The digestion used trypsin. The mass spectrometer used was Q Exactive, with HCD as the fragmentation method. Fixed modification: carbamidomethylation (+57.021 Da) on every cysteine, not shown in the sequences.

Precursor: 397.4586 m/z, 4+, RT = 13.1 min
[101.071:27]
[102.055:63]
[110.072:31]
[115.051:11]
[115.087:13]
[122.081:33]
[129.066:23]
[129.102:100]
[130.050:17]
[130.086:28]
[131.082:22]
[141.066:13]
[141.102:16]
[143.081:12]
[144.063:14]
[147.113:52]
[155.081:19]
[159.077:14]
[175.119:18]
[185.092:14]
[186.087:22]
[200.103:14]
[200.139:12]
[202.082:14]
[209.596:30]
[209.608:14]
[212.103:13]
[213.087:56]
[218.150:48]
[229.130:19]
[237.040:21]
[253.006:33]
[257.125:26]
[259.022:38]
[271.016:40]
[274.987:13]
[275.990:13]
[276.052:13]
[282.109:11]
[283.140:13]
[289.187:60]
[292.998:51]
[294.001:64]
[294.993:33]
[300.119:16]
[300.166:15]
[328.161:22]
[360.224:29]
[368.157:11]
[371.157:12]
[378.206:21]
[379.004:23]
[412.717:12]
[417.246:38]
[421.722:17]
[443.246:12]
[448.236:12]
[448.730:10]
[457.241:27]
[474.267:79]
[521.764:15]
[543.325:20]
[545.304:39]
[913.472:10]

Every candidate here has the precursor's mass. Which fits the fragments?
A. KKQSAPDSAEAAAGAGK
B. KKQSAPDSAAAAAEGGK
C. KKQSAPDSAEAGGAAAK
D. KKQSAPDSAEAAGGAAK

Candidate C.

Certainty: confident, 99%
What each peak is: b2++ (129.102) | y6 (474.267) | imm. E (102.055) | y3 (289.187) | y1 (147.113) | y2 (218.150) | y7 (545.304) | y5 (417.246) | y4 (360.224) | y1-NH3 (130.086) | imm. Q (101.071) | b9++ (457.241) | internal AGGA (257.125) | internal AGG (186.087) | b7++ (378.206) | b5 (543.325) | b8++ (421.722) | internal PDS (300.119) | b10++ (521.764) | internal GAA (200.103) | internal SAPD (371.157) | b8-H2O++ (412.717) | b9-H2O++ (448.236) | y2-H2O (200.139) | internal PDS-H2O (282.109) | b9-NH3++ (448.730) | b9 (913.472)